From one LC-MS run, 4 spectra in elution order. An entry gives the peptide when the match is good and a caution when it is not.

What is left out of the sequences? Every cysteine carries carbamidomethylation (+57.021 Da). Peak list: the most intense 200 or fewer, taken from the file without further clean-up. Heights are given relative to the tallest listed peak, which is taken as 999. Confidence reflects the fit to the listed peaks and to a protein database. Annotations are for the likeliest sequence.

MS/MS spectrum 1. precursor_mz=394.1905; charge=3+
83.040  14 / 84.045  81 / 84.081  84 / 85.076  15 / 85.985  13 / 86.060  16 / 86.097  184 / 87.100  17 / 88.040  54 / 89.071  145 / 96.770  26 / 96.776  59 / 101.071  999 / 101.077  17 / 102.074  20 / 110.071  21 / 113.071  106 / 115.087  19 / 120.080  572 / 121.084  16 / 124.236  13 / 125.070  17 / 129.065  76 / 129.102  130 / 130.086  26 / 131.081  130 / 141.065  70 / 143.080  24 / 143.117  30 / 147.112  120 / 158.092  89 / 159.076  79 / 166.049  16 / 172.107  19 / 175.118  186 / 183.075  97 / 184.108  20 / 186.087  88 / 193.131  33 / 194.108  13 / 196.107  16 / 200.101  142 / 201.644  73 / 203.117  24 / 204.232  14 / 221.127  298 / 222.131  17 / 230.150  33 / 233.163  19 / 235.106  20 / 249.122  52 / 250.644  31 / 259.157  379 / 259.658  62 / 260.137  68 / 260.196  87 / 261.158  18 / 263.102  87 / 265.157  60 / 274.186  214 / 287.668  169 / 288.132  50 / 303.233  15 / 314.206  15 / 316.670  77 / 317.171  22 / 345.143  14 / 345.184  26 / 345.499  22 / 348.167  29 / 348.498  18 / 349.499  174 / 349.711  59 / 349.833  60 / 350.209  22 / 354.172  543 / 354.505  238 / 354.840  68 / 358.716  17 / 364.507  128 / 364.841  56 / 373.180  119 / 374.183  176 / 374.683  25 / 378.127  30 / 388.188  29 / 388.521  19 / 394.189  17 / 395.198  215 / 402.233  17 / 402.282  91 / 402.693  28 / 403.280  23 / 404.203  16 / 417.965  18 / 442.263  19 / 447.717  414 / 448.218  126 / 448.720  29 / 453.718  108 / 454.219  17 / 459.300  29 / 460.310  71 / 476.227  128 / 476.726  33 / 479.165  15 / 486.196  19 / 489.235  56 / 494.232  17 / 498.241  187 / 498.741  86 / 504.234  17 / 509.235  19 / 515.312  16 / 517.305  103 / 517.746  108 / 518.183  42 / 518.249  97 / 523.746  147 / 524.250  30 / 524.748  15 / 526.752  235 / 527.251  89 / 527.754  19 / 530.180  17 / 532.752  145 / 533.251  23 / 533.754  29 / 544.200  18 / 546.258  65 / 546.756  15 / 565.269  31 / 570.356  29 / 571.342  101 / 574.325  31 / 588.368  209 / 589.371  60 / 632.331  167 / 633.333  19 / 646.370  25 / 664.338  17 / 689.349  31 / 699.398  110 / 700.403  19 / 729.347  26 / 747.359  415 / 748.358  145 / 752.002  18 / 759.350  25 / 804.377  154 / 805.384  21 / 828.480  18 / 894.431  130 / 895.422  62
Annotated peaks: nothing assigned
Proposed sequence: no peptide assigned
Neutral mass: 1179.550 Da

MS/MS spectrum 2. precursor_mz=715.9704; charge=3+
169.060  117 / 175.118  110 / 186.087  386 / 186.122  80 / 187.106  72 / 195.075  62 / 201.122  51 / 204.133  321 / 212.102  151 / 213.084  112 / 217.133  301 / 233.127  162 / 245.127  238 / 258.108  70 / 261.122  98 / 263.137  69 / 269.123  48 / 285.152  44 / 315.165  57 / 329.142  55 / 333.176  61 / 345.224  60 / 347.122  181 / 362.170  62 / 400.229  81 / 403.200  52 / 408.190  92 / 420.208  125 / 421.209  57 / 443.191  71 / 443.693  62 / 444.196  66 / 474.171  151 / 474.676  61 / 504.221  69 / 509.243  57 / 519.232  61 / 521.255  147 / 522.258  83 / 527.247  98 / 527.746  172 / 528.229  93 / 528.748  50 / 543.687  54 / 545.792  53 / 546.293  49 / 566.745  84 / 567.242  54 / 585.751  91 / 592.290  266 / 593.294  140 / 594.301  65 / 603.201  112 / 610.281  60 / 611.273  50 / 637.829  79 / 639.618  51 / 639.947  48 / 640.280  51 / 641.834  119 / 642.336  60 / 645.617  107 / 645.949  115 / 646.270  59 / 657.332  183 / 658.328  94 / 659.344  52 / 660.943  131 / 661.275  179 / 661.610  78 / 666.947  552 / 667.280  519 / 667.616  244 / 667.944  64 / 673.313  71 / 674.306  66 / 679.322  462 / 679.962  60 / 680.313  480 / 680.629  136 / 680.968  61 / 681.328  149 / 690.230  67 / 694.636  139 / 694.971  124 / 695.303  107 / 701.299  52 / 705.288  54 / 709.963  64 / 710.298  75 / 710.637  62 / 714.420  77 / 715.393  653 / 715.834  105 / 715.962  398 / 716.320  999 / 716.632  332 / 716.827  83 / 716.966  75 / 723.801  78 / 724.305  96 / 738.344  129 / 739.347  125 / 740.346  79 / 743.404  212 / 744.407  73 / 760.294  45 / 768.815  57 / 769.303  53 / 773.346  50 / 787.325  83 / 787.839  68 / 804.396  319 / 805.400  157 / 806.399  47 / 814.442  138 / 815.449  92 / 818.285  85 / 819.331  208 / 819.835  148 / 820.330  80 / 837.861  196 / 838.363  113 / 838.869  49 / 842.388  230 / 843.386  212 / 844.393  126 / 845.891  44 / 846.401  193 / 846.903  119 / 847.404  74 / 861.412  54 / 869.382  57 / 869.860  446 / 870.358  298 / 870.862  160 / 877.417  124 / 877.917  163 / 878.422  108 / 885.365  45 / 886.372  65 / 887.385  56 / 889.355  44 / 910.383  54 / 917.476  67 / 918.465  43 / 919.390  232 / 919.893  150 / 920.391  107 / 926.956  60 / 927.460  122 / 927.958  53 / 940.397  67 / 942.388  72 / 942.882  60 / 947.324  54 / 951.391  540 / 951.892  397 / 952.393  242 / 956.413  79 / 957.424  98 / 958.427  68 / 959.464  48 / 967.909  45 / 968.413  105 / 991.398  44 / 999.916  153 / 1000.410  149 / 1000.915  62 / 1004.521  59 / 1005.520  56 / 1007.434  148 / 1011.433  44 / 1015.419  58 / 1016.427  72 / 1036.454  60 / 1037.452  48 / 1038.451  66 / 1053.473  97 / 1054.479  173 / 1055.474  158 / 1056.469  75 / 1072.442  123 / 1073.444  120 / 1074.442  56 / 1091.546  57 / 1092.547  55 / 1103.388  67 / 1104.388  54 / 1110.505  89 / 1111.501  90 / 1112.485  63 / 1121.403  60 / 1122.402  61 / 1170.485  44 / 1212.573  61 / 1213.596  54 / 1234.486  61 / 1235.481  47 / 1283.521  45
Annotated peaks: 204.13 y2 | 333.18 y3 | 420.21 y4 | 521.26 y5 | 592.29 y6 | 679.32 y7 | 842.39 y8 | 956.41 y9 | 1053.47 y10 | 527.25 y10++ | 1110.51 y11 | 768.82 y14++ | 819.33 y15++ | 869.86 y16++ | 951.39 y17++ | 999.92 y18++ | 666.95 y18+++ | 245.13 b2 | 408.19 b3 | 509.24 b4 | 610.28 b5 | 738.34 b6 | 885.37 b7 | 186.12 y2-H2O | 187.11 y2-NH3 | 315.17 y3-H2O | 504.22 y5-NH3 | 1036.45 y10-NH3 | 760.29 y14-NH3++ | 837.86 y16-CH4SO++ | 919.39 y17-CH4SO++ | 942.39 y17-H2O++ | 991.40 y18-NH3++ | 217.13 a2 | 694.64 prec-CH4SO+++ | 709.96 prec-H2O+++ | 1073.44 prec++ | 269.12 int GPN | 362.17 int PYT | 421.21 y4 13C | 522.26 y5 13C | 593.29 y6 13C | 594.30 y6 13C2 | 667.28 y18+++ 13C | 667.62 y18+++ 13C2 | 667.94 y18+++ 13C3 | 694.97 prec-CH4SO+++ 13C | 695.30 prec-CH4SO+++ 13C2 | 710.30 prec-H2O+++ 13C | 710.64 prec-H2O+++ 13C2 | 819.84 y15++ 13C | 820.33 y15++ 13C2 | 838.36 y16-CH4SO++ 13C | 838.87 y16-CH4SO++ 13C2 | 843.39 y8 13C | 844.39 y8 13C2 | 870.36 y16++ 13C | 870.86 y16++ 13C2 | 919.89 y17-CH4SO++ 13C | 920.39 y17-CH4SO++ 13C2 | 942.88 y17-H2O++ 13C | 951.89 y17++ 13C | 952.39 y17++ 13C2 | 1000.41 y18++ 13C | 1000.92 y18++ 13C2 | 1037.45 y10-NH3 13C | 1111.50 y11 13C
Proposed sequence: FPYTTQM[Oxidation]EGPNYSATSEGK plus a sodium ion in place of a proton (+21.982 Da), site not determined
Est. probability: 90%
Neutral mass: 2144.889 Da

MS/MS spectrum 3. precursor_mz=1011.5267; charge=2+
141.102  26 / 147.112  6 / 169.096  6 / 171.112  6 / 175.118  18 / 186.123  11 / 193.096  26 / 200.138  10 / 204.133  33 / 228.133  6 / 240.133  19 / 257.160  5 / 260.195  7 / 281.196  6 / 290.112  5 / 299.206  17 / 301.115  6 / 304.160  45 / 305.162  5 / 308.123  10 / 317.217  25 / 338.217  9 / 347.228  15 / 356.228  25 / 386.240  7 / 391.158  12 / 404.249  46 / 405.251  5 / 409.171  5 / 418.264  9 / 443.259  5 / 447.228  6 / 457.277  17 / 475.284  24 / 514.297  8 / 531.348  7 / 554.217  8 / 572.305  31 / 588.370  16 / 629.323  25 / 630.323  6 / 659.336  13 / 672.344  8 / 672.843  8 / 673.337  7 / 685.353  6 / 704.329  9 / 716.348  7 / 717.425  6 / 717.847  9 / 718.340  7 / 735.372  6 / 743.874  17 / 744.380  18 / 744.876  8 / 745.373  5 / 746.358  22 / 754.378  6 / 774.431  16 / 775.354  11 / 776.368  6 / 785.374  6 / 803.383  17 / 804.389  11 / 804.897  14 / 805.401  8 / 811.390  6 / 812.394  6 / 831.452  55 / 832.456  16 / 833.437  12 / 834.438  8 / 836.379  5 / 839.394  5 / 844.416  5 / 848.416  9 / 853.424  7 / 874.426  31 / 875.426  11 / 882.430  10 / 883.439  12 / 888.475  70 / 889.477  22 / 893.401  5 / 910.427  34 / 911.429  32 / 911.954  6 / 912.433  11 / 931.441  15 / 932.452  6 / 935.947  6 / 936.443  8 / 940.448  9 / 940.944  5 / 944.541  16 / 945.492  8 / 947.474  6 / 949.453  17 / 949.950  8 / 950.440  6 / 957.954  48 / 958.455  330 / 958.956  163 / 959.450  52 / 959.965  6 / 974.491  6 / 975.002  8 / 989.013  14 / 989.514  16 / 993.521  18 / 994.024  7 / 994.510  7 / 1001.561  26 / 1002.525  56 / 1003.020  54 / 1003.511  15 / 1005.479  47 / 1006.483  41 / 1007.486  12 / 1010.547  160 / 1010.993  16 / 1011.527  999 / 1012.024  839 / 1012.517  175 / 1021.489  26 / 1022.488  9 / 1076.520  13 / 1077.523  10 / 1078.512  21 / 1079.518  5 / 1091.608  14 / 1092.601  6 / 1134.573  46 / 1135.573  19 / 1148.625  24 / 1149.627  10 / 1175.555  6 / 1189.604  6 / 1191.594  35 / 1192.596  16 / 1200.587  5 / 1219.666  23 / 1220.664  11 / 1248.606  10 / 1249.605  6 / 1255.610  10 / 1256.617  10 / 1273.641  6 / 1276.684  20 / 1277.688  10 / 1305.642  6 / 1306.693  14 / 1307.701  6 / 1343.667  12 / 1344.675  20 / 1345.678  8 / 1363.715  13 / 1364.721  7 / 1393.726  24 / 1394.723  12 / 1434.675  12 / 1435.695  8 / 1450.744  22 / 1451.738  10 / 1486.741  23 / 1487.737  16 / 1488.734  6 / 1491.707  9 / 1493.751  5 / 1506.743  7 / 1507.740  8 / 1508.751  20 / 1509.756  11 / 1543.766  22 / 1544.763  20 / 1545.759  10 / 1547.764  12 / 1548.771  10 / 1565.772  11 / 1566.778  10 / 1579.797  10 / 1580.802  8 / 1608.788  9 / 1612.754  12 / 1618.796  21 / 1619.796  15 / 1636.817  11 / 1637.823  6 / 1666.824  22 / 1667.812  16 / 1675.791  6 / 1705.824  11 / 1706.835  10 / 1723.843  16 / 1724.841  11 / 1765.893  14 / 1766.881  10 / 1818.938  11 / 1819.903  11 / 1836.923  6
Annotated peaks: nothing assigned
Proposed sequence: no peptide assigned
Neutral mass: 2021.039 Da

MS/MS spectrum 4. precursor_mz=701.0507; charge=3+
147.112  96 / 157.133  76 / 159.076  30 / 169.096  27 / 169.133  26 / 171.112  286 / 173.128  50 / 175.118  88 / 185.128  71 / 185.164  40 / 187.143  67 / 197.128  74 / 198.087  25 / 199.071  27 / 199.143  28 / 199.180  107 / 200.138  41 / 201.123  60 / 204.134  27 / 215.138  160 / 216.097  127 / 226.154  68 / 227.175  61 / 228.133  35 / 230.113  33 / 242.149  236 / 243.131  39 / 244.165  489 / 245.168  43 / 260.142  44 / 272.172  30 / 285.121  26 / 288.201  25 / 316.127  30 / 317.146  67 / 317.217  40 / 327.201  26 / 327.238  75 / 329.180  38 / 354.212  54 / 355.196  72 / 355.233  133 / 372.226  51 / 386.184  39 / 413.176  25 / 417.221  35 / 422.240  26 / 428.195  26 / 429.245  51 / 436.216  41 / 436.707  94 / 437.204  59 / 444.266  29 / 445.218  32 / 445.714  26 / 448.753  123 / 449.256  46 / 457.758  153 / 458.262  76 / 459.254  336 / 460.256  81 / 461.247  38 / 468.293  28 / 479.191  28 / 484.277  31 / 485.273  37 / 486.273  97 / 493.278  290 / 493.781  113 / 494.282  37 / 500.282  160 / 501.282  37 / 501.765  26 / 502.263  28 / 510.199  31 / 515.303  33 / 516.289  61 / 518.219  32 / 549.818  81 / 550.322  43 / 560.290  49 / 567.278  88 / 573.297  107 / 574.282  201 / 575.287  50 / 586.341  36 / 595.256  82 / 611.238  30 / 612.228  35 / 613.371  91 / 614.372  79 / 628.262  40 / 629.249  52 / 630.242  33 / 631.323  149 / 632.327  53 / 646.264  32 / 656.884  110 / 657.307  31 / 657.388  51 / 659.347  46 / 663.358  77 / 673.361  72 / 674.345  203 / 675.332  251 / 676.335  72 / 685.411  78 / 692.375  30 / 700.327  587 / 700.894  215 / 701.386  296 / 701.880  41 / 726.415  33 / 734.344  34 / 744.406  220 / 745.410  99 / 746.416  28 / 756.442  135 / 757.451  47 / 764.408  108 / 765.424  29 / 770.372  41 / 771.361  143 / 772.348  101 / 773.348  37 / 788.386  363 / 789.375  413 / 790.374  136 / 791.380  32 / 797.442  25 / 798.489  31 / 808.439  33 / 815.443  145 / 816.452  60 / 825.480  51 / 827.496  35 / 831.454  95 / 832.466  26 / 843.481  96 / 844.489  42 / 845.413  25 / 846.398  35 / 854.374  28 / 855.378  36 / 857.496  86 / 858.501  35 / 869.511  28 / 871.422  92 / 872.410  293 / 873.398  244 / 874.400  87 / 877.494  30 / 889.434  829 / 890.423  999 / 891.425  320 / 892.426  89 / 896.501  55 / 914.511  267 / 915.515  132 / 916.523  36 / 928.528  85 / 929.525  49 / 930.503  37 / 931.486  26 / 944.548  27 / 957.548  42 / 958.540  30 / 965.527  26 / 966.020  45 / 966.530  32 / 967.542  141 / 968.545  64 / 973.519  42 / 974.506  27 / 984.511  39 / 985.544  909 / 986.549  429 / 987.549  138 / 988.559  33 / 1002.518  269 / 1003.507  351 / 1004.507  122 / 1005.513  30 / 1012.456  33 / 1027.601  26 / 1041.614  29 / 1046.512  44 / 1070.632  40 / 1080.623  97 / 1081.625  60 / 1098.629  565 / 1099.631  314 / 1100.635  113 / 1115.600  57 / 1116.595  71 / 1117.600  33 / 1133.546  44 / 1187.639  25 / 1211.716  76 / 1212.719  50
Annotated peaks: 147.11 y1 | 244.17 y2 | 372.23 y3 | 459.25 y4 | 574.28 y5 | 675.33 y6 | 789.38 y7 | 890.42 y8 | 445.71 y8++ | 1003.51 y9 | 502.26 y9++ | 1116.60 y10 | 1187.64 y11 | 673.36 y13++ | 808.44 y16++ | 930.50 y18++ | 966.02 y19++ | 171.11 b2 | 242.15 b3 | 355.23 b4 | 486.27 b5 | 685.41 b7 | 756.44 b8 | 843.48 b9 | 422.24 b9++ | 914.51 b10 | 457.76 b10++ | 985.54 b11 | 493.28 b11++ | 1098.63 b12 | 549.82 b12++ | 1211.72 b13 | 656.88 b14++ | 226.15 y2-H2O | 354.21 y3-H2O | 355.20 y3-NH3 | 657.31 y6-H2O | 771.36 y7-H2O | 772.35 y7-NH3 | 386.18 y7-H2O++ | 872.41 y8-H2O | 873.40 y8-NH3 | 436.71 y8-H2O++ | 896.50 b10-H2O | 448.75 b10-H2O++ | 967.54 b11-H2O | 484.28 b11-H2O++ | 1080.62 b12-H2O | 327.24 a4 | 957.55 a11 | 1070.63 a12 | 157.13 int AI-CO | 159.08 int AS | 185.13 int AI | 187.14 int IT-CO | 197.13 int IT-H2O | 198.09 int TN-H2O | 199.18 int LI-CO | 200.14 int KA | 215.14 int IT | 216.10 int TN | 227.18 int LI | 230.11 int AAS | 260.14 int MK | 317.15 int TNT | 329.18 int ITN | 444.27 int AIMK | 245.17 y2 13C | 449.26 b10-H2O++ 13C | 458.26 b10++ 13C | 460.26 y4 13C | 493.78 b11++ 13C | 494.28 b11++ 13C2 | 550.32 b12++ 13C | 575.29 y5 13C | 657.39 b14++ 13C | 676.34 y6 13C | 757.45 b8 13C | 773.35 y7-NH3 13C | 790.37 y7 13C | 791.38 y7 13C2 | 844.49 b9 13C | 874.40 y8-NH3 13C | 891.43 y8 13C | 892.43 y8 13C2 | 915.52 b10 13C | 916.52 b10 13C2 | 966.53 y19++ 13C | 968.55 b11-H2O 13C | 986.55 b11 13C | 987.55 b11 13C2 | 988.56 b11 13C3 | 1004.51 y9 13C | 1005.51 y9 13C2 | 1081.63 b12-H2O 13C | 1099.63 b12 13C | 1100.64 b12 13C2 | 1117.60 y10 13C | 1212.72 b13 13C
Proposed sequence: AVAIMKAASAALITNTN[Deamidated]SQPK
Est. probability: 45%
Other candidates: AVAIMKAASAALITNTNSQPK via the M+1 peak 45%; AVAIMKAASAALITN[Deamidated]TNSQPK 5%
Neutral mass: 2100.130 Da

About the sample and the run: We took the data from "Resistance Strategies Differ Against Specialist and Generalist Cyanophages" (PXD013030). Conditions of this sample: organism: Synechococcus; treatment: cyanophage infection. Peptides were generated by digestion with trypsin. Spectra from Q Exactive, fragmentation method HCD.